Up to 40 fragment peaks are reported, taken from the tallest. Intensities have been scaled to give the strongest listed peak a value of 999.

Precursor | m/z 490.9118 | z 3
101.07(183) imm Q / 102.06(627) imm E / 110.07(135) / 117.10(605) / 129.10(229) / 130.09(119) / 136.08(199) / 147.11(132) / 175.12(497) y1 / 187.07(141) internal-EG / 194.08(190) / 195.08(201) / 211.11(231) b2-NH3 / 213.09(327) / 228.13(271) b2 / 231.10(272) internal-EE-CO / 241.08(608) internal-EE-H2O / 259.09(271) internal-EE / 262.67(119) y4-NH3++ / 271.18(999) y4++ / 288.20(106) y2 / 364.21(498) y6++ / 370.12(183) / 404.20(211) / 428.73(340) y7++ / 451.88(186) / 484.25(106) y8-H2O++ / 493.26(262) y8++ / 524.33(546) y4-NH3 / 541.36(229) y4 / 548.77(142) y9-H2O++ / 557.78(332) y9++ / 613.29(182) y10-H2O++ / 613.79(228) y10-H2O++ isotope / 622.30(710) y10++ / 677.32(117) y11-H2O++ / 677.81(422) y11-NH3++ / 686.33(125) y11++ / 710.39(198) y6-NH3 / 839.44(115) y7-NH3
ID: VQEEEEGEPRLR [very high, 99%]
Modifications: none
Molecular formula: C60H99N19O24
Calculated monoisotopic mass: 1469.7110 Da
Precursor error: +1.7 ppm
Explained intensity: 77%
Backbone bonds with an ion: 9 of 11
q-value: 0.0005
Source protein: Serpin family A member 10 (SERPINA10, A0A5F5Q4D2)
Residues: 90-101
Measured neutral mass: 1469.714 Da

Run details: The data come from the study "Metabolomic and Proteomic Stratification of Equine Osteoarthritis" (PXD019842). The sample originates from Equus caballus. Recorded for this sample: material: synovial fluid; extract: ProteoMiner depleted. The protease here was trypsin. These spectra were measured on Q Exactive.